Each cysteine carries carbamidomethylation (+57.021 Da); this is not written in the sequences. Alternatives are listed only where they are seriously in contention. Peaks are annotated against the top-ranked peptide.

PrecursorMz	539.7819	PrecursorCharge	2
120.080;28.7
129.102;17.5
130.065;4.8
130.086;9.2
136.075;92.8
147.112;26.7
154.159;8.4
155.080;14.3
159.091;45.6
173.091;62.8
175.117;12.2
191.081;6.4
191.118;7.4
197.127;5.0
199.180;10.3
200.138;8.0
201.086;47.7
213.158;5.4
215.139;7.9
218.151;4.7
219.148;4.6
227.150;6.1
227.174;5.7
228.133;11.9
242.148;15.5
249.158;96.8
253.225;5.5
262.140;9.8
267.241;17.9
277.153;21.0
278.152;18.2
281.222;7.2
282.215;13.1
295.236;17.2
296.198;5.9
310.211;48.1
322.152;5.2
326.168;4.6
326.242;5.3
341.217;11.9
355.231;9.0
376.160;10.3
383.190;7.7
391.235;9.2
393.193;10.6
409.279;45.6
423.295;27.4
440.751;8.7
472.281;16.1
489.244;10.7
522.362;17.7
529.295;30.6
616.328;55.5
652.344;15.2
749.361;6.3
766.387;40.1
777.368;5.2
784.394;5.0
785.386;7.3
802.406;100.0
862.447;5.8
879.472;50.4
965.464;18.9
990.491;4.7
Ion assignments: y1 = 147.112 | y2 = 262.140 | y4 = 472.281 | y5 = 529.295 | y6 = 616.328 | y7 = 802.406 | y8 = 965.464 | b2 = 277.153 | y1-H2O = 129.102 | y1-NH3 = 130.086 | y7-H2O = 784.394 | y7-NH3 = 785.386 | y7-NH3++ = 393.193 | a2 = 249.158 | internal GP = 155.080 | internal PLD = 326.168 | internal GPLD = 383.190 | imm(Y) = 136.075 | imm(W) = 159.091
Likeliest peptide: LYWSGPLDK (0.99)
Explained intensity: 46%
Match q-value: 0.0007
Protein match: 5'-tyrosyl-DNA phosphodiesterase (tdpt-1, Q9XWG3)
Taxon: Caenorhabditis elegans
Precursor neutral mass: 1077.549 Da

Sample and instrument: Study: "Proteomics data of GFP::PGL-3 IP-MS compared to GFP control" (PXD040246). The origin of the sample is Caenorhabditis elegans. Experimental condition: material: embryos; treatment: heat stress (26 °C); extract: GFP-Trap immunoprecipitation. Protein digestion was performed with trypsin. Tandem mass spectra were obtained on Orbitrap Exploris 480 by means of HCD fragmentation.